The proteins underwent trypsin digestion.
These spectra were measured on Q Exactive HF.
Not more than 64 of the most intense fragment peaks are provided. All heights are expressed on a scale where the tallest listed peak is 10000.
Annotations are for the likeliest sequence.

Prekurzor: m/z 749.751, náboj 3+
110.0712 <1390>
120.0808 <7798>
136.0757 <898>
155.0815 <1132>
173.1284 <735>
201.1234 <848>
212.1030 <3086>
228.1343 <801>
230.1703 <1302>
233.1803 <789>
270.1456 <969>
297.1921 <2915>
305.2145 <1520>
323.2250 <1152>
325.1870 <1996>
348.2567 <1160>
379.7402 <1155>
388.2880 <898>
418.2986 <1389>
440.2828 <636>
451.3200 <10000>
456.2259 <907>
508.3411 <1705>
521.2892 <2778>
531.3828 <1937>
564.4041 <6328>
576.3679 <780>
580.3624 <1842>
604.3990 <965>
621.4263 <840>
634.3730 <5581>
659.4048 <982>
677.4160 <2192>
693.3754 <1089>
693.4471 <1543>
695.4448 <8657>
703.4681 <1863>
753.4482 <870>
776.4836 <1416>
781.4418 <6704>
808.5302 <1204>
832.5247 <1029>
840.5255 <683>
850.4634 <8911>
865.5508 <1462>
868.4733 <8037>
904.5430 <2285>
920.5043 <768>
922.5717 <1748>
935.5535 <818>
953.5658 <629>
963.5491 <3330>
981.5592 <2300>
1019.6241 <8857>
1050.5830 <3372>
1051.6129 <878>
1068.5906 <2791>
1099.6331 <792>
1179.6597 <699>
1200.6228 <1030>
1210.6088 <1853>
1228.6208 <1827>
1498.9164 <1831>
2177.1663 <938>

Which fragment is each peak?
  451.3200 y1
  564.4041 y2
  695.4448 y3
  808.5302 y4
  865.5508 y5
  922.5717 y6
  1019.6241 y7
  1179.6597 y8
  521.2892 b2
  634.3730 b3
  781.4418 b4
  868.4733 b5
  981.5592 b6
  1068.5906 b7
  1228.6208 b8
  850.4634 b5-H2O
  963.5491 b6-H2O
  1050.5830 b7-H2O
  1210.6088 b8-H2O
  753.4482 a4
  953.5658 a6
  1200.6228 a8
  155.0815 int. PG
  173.1284 int. SI-CO
  201.1234 int. SI
  212.1030 int. PGG
  228.1343 int. GGI
  325.1870 int. PGGI
  456.2259 int. PGGIM
  120.0808 imm. F
  305.2145 cleaved tag

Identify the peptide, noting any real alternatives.
[TMTpro]-TDLFSISC[Carbamidomethyl]PGGIMLK[TMTpro] (99%)

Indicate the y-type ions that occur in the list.
y1, y2, y3, y4, y5, y6, y7 and y8.

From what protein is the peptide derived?
Apolipoprotein M (Apom, P14630), residues 123 to 137.

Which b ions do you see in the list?
b2, b3, b4, b5, b6, b7 and b8.

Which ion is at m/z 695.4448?
m/z 695.4448 is assigned as y3, that is, the last 3 residues (MLK), charge 1+.